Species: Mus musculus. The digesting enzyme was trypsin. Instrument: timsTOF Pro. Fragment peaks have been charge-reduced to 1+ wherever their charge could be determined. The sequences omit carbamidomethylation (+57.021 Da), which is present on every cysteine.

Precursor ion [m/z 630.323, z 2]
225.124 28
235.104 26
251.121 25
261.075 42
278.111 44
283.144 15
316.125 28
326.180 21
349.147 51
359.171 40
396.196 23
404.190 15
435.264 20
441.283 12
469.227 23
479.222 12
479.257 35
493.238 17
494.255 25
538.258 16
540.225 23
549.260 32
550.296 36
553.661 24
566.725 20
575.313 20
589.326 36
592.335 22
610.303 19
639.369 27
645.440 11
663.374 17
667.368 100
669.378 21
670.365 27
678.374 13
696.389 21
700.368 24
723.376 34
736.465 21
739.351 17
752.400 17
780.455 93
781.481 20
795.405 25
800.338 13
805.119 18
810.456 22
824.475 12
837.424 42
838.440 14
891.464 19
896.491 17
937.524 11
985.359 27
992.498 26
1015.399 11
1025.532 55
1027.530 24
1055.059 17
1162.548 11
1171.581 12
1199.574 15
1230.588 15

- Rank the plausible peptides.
  AYNMLDIIHAV
Probability correct: 0.99

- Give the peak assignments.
  235.104 = b2; 326.180 = y3; 349.147 = b3; 359.171 = internal NML; 435.264 = internal IIHA; 479.257 = internal DIIH; 667.368 = y6; 780.455 = y7; 1025.532 = y9; 1171.581 = y10-NH3

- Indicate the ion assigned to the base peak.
  m/z 667.368: y6, the last 6 residues (DIIHAV), charge 1+.

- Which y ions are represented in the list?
  y3, y6, y7 and y9.